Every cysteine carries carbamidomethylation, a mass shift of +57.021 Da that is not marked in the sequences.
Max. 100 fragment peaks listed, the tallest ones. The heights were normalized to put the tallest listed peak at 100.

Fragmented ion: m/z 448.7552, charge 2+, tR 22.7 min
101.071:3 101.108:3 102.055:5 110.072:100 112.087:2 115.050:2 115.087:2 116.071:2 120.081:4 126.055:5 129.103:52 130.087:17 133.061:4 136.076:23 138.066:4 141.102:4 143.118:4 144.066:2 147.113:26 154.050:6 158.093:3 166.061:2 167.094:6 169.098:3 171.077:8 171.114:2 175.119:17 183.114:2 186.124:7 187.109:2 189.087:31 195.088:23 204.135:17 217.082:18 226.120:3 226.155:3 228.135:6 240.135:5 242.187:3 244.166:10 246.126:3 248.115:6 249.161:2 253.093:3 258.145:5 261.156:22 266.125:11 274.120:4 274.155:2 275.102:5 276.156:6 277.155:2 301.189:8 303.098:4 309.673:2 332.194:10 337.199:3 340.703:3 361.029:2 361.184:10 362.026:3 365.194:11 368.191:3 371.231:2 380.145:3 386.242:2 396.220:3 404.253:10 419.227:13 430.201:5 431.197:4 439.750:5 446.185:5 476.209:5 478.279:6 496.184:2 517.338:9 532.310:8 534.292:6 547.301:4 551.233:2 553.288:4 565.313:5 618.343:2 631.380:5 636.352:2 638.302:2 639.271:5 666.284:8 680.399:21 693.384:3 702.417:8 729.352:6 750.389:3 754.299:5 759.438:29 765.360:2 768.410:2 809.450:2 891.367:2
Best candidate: HGAVLSAGGK, probability 0.90
Modifications: none
Chemical formula: C38H65N13O12
Precursor mass error: +9.2 ppm
Explained intensity: 55%
Bonds covered: 9 of 9
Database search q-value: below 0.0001
Residues the ladder does not order: none
Fragment matches: 147.113 y1; 204.135 y2; 261.156 y3; 332.194 y4; 419.227 y5; 532.310 y6; 631.380 y7; 702.417 y8; 759.438 y9; 195.088 b2; 266.125 b3; 365.194 b4; 478.279 b5; 565.313 b6; 636.352 b7; 750.389 b9; 129.103 y1-H2O; 130.087 y1-NH3; 186.124 y2-H2O; 187.109 y2-NH3; 258.145 y6-NH3²⁺; 248.115 b3-H2O; 547.301 b6-H2O; 274.155 b6-H2O²⁺; 618.343 b7-H2O; 309.673 b7-H2O²⁺; 167.094 a2; 337.199 a4; 439.750 precursor-H2O²⁺; 115.050 internal-GG; 143.118 internal-AV-CO; 171.114 internal-AV; 228.135 internal-GAV; 371.231 internal-AVLS; 101.108 imm. K; 110.072 imm. H

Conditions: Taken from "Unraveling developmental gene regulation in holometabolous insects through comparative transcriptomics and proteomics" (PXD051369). The sample analysed here came from Bombyx mori. Conditions of this sample: material: whole animal; time: pupa, day 3 post-pupation; stage: pupa. Proteolytic enzyme: trypsin. The fragmentation method was HCD, and the measurements were made on Orbitrap Exploris 480.